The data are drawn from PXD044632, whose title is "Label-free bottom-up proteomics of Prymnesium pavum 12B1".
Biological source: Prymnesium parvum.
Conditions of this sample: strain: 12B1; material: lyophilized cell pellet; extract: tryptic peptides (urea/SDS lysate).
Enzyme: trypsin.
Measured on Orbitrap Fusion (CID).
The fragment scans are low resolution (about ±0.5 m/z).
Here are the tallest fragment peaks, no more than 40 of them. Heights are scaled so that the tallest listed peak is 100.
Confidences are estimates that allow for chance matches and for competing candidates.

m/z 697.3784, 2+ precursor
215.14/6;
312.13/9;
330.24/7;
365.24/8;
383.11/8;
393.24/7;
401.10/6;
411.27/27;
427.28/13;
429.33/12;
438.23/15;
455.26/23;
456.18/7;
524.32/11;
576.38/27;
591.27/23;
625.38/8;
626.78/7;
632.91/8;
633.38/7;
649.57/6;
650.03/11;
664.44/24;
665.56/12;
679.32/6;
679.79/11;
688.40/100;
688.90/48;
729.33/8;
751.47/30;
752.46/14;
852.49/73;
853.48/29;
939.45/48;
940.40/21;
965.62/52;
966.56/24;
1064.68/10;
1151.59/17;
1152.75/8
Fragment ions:
438.23: y3 +YKK
664.44: y5 +PE
751.47: y6 +S
852.49: y7 +T
965.62: y8 +I
1064.68: y9 +V
1151.59: y10 +S
576.38: y10 2+
632.91: y11 2+ +L
330.24: b3 +ELS
429.33: b4 +V
312.13: b3-H2O
411.27: b4-H2O
524.32: b5-H2O
625.38: b6-H2O
215.14: a2
688.40: parent-H2O 2+
665.56: y5 iso1
752.46: y6 iso1
853.48: y7 iso1
966.56: y8 iso1
1152.75: y10 iso1
Proposed peptides:
1) ELSVITSPEYKK - very strong
Modified residues: none
Elemental formula: C63H104N14O21
Error: -5.6 ppm
Bonds covered: 8 of 11
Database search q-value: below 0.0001
From protein: Uncharacterized protein (AB1Y20_020855, A0AB34JUR4)
Organism: Prymnesium parvum
Observed mass: 1392.742 Da